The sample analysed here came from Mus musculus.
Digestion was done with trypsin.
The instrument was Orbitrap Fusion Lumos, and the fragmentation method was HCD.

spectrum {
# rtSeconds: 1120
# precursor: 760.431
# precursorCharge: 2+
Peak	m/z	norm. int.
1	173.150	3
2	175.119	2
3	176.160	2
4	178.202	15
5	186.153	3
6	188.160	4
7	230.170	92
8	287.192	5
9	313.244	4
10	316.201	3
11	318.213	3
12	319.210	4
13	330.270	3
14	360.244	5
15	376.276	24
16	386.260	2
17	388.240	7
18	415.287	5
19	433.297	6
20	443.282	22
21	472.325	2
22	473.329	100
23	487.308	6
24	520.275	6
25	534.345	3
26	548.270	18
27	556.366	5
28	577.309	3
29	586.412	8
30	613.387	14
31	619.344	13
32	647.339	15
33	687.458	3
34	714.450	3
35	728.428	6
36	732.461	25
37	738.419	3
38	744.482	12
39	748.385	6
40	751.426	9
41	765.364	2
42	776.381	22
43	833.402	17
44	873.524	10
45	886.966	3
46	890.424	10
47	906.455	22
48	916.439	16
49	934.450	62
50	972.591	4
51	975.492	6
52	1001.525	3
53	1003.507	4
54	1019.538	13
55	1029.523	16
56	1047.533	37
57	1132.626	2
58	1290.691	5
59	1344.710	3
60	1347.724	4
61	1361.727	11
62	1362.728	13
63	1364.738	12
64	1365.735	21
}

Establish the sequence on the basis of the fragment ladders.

Precursor m/z 760.431, charge 2+, neutral mass 1518.847 Da.

In the y series, reading runs from the C-terminus and begins at water plus a proton (19.018):
y1 376.276: +357.258 = K(+229.16)
y2 473.329: +97.053 = P
y3 586.412: +113.083 = L/I
y4 687.458: +101.046 = T
y5 744.482: +57.024 = G
y6 873.524: +129.042 = E
y7 972.591: +99.067 = V
y8 1132.626: +160.035 = C(+57.02)
Subtract the last y ion from the whole peptide (MH+): 387.23 = possibly A + S, or G + T, after taking off the terminal +229.16 (order not shown)

b ladder, starting at 1.007 for a proton, read from the N-terminus:
b1 287.192: +286.185 = G with the terminal +229.16
b2 388.240: +101.048 = T
b3 548.270: +160.030 = C(+57.02)
b4 647.339: +99.069 = V
b5 776.381: +129.042 = E
b6 833.402: +57.021 = G
b7 934.450: +101.048 = T
b8 1047.533: +113.083 = L/I
What remains between the final b ion and the whole peptide (MH+, less water)? 454.31 = possibly K(+229.16) + P (order not shown)

Peptide: [TMT6plex]-GTC[Carbamidomethyl]VEGTIPK[TMT6plex] | calculated mass: 1518.848 Da. The masses do not tell L from I, so that choice is not read from the ladders.

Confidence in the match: 0.99
Annotated peaks:
y1	376.276
y2	473.329
y3	586.412
y4	687.458
y5	744.482
y6	873.524
y7	972.591
y8	1132.626
b1	287.192
b2	388.240
b3	548.270
b4	647.339
b5	776.381
b6	833.402
b7	934.450
b8	1047.533
b7-H2O	916.439
b8-H2O	1029.523
a2	360.244
a3	520.275
a4	619.344
a5	748.385
a7	906.455
a8	1019.538
precursor-H2O(2+)	751.426
tag ion	230.170